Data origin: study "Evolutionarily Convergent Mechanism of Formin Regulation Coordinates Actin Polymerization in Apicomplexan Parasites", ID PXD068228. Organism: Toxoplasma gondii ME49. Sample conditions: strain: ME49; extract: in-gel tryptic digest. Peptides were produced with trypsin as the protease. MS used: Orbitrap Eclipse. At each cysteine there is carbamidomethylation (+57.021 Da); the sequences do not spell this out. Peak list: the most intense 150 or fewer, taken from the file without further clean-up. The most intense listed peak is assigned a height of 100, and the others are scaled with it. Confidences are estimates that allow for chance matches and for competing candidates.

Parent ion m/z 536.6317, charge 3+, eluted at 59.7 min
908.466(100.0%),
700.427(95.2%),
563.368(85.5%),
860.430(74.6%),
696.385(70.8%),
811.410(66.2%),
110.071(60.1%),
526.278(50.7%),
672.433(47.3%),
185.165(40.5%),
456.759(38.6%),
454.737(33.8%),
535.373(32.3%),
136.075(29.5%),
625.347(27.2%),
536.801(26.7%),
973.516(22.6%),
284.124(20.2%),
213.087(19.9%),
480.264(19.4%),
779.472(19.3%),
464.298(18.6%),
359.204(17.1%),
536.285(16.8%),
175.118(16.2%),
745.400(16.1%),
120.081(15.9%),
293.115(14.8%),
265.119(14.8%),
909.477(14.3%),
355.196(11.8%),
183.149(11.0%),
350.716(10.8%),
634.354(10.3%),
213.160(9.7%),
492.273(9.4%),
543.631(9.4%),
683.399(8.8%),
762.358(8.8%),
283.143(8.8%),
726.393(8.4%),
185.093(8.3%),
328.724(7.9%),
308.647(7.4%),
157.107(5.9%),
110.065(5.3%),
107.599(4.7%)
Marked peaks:
m/z 175.118: y1 +R
m/z 526.278: y4 +GFF
m/z 625.347: y5 +V
m/z 696.385: y6 +A
m/z 811.410: y7 +D
m/z 908.466: y8 +P
m/z 454.737: y8++
m/z 726.393: y13++
m/z 464.298: b4
m/z 563.368: b5 +V
m/z 700.427: b6 +H
m/z 350.716: b6++
m/z 456.759: b8++ +PD
m/z 492.273: b9++ +A
m/z 157.107: y1-H2O
m/z 683.399: b6-NH3
m/z 779.472: b7-H2O
m/z 535.373: a5
m/z 672.433: a6
m/z 185.093: int(PD-CO)
m/z 185.165: int(LV-CO)
m/z 213.087: int(PD)
m/z 213.160: int(LV)
m/z 284.124: int(PDA)
m/z 110.071: Imm-H
m/z 120.081: Imm-F
m/z 909.477: y8 isotope
ID: RPPLVHPDAVGFFR
Est. probability: 99%
Modifications: none
Chemical formula: C76H114N22O17
Calculated mass: 1606.8732 Da
Bond coverage: 9 of 13
Species: Toxoplasma gondii
Observed mass: 1606.873 Da